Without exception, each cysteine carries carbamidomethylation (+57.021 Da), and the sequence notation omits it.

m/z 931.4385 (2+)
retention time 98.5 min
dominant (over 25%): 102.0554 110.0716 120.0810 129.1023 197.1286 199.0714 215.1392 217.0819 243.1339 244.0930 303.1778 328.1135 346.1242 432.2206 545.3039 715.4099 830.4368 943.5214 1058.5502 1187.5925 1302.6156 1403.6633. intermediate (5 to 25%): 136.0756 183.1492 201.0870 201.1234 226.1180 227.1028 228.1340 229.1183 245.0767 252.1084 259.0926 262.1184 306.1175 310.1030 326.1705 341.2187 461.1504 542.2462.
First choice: ESEITDEDIDGILERGA (confidence 99%)
Modified residues: none
Chemical formula: C76H124N20O34
Calculated monoisotopic mass: 1860.8589 Da
Precursor error: +1.9 ppm
Matched intensity: 69%
Bond coverage: 12 of 16
From protein: SWI/SNF-related matrix-associated actin-dependent regulator of chromatin subfamily A member 5 (SMARCA5, O60264)
Protein positions: 666-682
Taxon: Homo sapiens
Order not fixed by the main ion series: E1-S2, G11-I12, R15-A17
Fragment ions: 102.0554 is a1, 197.1286 is internal-IT-H2O, 199.0714 is b2-H2O, 201.1234 is internal-DI-CO, 215.1392 is internal-IT, 217.0819 is b2, 229.1183 is internal-DI, 243.1339 is internal-EI, 245.0767 is internal-DE, 303.1778 is y3, 328.1135 is b3-H2O, 346.1242 is b3, 432.2206 is y4, 461.1504 is internal-TDED, 542.2462 is b5-H2O, 545.3039 is y5, 715.4099 is y7, 830.4368 is y8, 943.5214 is y9, 1058.5502 is y10, 1187.5925 is y11, 1302.6156 is y12, 1403.6633 is y13

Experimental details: This one is from Homo sapiens. Experimental condition: material: T lymphocyte nuclei; extract: TiO2 phosphopeptide enrichment; silac mix: resting vs IL-2 stimulated 5 min. The spectra were recorded with HCD fragmentation.